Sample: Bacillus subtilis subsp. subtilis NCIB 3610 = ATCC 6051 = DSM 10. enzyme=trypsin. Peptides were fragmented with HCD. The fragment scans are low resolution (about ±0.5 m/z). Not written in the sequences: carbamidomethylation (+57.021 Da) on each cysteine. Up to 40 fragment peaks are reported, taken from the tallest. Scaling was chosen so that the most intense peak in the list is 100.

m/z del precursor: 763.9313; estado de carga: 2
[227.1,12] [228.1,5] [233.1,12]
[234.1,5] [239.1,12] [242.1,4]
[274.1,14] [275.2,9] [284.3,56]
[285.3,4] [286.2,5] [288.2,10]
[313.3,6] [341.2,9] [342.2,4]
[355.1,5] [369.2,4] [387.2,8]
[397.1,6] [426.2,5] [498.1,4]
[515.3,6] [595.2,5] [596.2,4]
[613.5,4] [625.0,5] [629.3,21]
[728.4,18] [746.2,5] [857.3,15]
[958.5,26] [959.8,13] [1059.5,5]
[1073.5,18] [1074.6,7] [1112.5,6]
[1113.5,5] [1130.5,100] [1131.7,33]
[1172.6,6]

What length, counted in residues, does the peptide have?
Its length is 14 residues.

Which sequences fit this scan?
GIILGDTEVNQVLR 0.99

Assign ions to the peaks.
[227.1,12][none] [228.1,5][none] [233.1,12][none]
[234.1,5][none] [239.1,12][none] [242.1,4][none]
[274.1,14][none] [275.2,9][none] [284.3,56][b3]
[285.3,4][none] [286.2,5][none] [288.2,10][y2]
[313.3,6][none] [341.2,9][none] [342.2,4][none]
[355.1,5][none] [369.2,4][none] [387.2,8][y3]
[397.1,6][b4] [426.2,5][a5] [498.1,4][none]
[515.3,6][y4] [595.2,5][none] [596.2,4][none]
[613.5,4][none] [625.0,5][none] [629.3,21][y5]
[728.4,18][y6] [746.2,5][none] [857.3,15][y7]
[958.5,26][y8] [959.8,13][none] [1059.5,5][none]
[1073.5,18][y9] [1074.6,7][y9 M+1] [1112.5,6][none]
[1113.5,5][none] [1130.5,100][y10] [1131.7,33][y10 M+1]
[1172.6,6][none]

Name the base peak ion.
The signal at m/z 1130.5 is annotated y10: the last 10 residues (GDTEVNQVLR), charge 1+.

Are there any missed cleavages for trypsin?
Count: 0.